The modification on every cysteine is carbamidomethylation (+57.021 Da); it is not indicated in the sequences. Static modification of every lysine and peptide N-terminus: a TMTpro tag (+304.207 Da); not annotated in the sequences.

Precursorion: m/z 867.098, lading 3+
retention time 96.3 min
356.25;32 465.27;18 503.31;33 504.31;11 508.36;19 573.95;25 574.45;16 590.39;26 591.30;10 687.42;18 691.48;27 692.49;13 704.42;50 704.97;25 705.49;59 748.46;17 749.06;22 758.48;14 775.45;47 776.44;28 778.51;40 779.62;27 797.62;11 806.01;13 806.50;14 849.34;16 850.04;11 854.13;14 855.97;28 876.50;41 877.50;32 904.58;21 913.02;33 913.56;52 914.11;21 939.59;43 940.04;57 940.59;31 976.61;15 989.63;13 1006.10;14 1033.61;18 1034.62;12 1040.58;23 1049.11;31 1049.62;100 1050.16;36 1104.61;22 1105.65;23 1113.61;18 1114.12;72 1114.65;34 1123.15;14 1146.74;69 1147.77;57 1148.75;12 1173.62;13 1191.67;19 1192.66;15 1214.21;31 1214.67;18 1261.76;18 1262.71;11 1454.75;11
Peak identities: {"y(3) +TVH": 356.25, "y(4) +F": 503.31, "y(5) +S": 590.39, "y(6) +N": 704.42, "y(7) +A": 775.45, "y(8) +T": 876.50, "y(9) +I": 989.63, "y(10) +D": 1104.61, "y(11) +S": 1191.67, "b(4)": 691.48, "b(5) +S": 778.51, "b(7) +PT": 976.61, "b(8) +G": 1033.61, "b(9) +I": 1146.74, "b(10) +D": 1261.76, "b(11) 2+ +F": 704.97, "b(12) 2+ +S": 748.46, "b(13) 2+ +D": 806.01, "b(15) 2+ +IT": 913.02, "b(18) 2+ +ANS": 1049.11, "y(6)-NH3": 687.42, "y(7)-NH3": 758.48, "b(16)-H2O 2+": 939.59, "b(19)-H2O 2+": 1113.61, "y(4) isotope": 504.31, "y(5) isotope": 591.30, "b(4) isotope": 692.49, "y(7) isotope": 776.44, "b(8) isotope": 1034.62, "b(9) isotope": 1147.77, "y(11) isotope": 1192.66, "b(10) isotope": 1262.71}
Leading candidate: TGLDSPTGIDFSDITANSFTVH
P(correct): 99%
Molecular formula: C108[13C]7H176N26[15N]2O40 | Explained intensity: 48% | Bonds covered: 15 of 21 | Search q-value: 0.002 | From protein: Fibronectin (FN1, P02751) | Protein positions: 1447-1468 | Neutral mass: 2598.272 Da | Peptide ends: one end was not made by the enzyme

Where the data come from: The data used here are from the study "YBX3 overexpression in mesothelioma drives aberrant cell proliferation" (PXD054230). Sample from Homo sapiens. OOPS (AGPC phase partition) interfaces and inputs solubilised in RapiGest, reduced, alkylated, trypsin digested, TMTpro labelled, high-pH reverse-phase fractionated; nano-LC C18 on Orbitrap Eclipse, DDA with TMT MS2/MS3. Conditions of this sample: material: cultured cells; extract: OOPS interface (RNA-bound proteins); mixed conditions: mesothelioma patient-derived cell lines 7T, 8T, 13T and healthy primary control cells. Digestion protease: trypsin. The peptide ions were fragmented by CID. Fragment masses are of low resolution, good to about 0.5 m/z.